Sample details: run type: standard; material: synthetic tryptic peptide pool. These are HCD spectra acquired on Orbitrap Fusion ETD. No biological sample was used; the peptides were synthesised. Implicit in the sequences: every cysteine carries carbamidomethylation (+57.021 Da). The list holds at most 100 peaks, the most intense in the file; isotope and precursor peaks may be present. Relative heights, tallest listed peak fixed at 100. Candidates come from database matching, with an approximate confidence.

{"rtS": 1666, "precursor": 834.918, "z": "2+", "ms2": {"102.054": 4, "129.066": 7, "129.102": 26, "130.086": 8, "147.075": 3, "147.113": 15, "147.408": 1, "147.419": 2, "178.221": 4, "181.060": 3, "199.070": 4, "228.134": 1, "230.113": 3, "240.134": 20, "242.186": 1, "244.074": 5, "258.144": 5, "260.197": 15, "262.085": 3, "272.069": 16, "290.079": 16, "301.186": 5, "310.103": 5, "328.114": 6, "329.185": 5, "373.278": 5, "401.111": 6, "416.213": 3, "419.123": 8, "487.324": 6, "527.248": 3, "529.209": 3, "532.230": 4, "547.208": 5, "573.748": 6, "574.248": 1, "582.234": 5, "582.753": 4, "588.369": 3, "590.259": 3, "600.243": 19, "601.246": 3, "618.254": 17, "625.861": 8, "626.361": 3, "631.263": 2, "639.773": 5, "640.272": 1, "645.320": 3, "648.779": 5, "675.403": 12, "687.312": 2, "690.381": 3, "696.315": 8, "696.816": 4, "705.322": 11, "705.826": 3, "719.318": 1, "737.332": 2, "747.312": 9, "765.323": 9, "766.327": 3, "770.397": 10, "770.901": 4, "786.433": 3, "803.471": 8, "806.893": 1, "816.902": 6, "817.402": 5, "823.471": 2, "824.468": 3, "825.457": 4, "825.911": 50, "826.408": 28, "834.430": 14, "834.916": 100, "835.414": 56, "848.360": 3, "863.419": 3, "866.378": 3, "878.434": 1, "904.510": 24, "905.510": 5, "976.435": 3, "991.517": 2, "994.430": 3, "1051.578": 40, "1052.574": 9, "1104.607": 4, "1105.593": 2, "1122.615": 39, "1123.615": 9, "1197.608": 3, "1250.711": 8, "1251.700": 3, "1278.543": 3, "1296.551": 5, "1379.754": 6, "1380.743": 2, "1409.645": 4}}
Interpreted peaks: 102.054 -> a_1, 129.102 -> y_1-H2O, 130.086 -> y_1-NH3, 147.113 -> y_1, 228.134 -> int NL, 230.113 -> int TQ, 240.134 -> int EK-H2O, 242.186 -> y_2-H2O, 258.144 -> int EK, 260.197 -> y_2, 262.085 -> a_2, 272.069 -> b_2-H2O, 290.079 -> b_2, 329.185 -> int EKA, 373.278 -> y_3, 401.111 -> b_3-H2O, 416.213 -> int STNL, 419.123 -> b_3, 487.324 -> y_4, 529.209 -> b_4-H2O, 532.230 -> b_9-H2O(2+), 582.753 -> b_10-H2O(2+), 588.369 -> y_5, 590.259 -> a_5, 600.243 -> b_5-H2O, 601.246 -> b_5-H2O 13C, 618.254 -> b_5, 625.861 -> y_11(2+), 626.361 -> y_11(2+) 13C, 639.773 -> b_11-H2O(2+), 640.272 -> b_11-H2O(2+) 13C, 648.779 -> b_11(2+), 675.403 -> y_6, 690.381 -> y_12(2+), 696.315 -> b_12-H2O(2+), 696.816 -> b_12-H2O(2+) 13C, 705.322 -> b_12(2+), 705.826 -> b_12(2+) 13C, 737.332 -> a_6, 747.312 -> b_6-H2O, 765.323 -> b_6, 766.327 -> b_6 13C, 770.397 -> y_13(2+), 770.901 -> y_13(2+) 13C, 786.433 -> y_7-NH3, 825.911 -> precursor-H2O(2+), 826.408 -> precursor-H2O(2+) 13C, 834.916 -> precursor(2+), 835.414 -> precursor(2+) 13C, 848.360 -> b_7-H2O, 866.378 -> b_7, 904.510 -> y_8, 905.510 -> y_8 13C, 994.430 -> b_8, 1051.578 -> y_9, 1052.574 -> y_9 13C, 1104.607 -> y_10-H2O, 1105.593 -> y_10-NH3, 1122.615 -> y_10, 1123.615 -> y_10 13C, 1250.711 -> y_11, 1251.700 -> y_11 13C, 1278.543 -> b_11-H2O, 1296.551 -> b_11, 1379.754 -> y_12, 1380.743 -> y_12 13C, 1409.645 -> b_12
Matches: {"ECEKAFTQSTNLIK": "very strong"}
PTMs: only the fixed ones
Explained intensity: 85%
Backbone bonds with an ion: 13 of 13
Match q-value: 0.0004
Order not shown by the fragments: none